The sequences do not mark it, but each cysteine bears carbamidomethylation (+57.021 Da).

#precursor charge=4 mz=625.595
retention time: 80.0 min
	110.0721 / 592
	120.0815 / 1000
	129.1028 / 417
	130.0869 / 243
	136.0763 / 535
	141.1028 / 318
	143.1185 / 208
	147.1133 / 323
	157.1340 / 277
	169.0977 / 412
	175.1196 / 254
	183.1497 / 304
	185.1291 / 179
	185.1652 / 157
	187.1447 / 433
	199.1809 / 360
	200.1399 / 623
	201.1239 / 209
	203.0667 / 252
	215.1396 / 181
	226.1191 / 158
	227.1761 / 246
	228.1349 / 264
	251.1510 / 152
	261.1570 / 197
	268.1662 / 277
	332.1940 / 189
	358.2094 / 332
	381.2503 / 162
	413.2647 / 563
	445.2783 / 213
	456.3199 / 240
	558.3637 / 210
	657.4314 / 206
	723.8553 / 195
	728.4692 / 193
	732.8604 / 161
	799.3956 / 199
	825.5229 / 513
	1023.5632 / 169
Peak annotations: 110.07 (imm. H) | 129.10 (y1-H2O) | 130.09 (y1-NH3) | 147.11 (y1) | 203.07 (b2) | 261.16 (y2) | 268.17 (internal PAV) | 332.19 (y3) | 381.25 (internal IPAV) | 413.26 (y8^2+) | 445.28 (y4) | 558.36 (y5) | 657.43 (y6) | 723.86 (b13-H2O^2+) | 728.47 (y7) | 732.86 (b13^2+) | 825.52 (y8)
Top candidate: SDLDSK(gg)VHLPNGSPIPAVLLANK
Match confidence: strong, 90%
Alternatives: none
PTMs: a diglycine remnant of ubiquitin on K6; Calculated monoisotopic mass: 2498.3493 Da; Bond coverage: 10 of 22; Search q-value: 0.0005; Observed mass: 2498.351 Da; Order not fixed by the main ion series: S1-D2, L3-S13, P14-I15

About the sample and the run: The sample analysed here came from Homo sapiens. Sample details: strain: U2OS; material: cells; treatment: MG132 (proteasome inhibitor); dose: 10 µM; time: 4 h; medium: DMEM with 10% fetal bovine serum; extract: diGly (K-ε-GG) antibody enrichment; fraction: pool P1. The sample was digested using trypsin. Instrument: Q Exactive, HCD.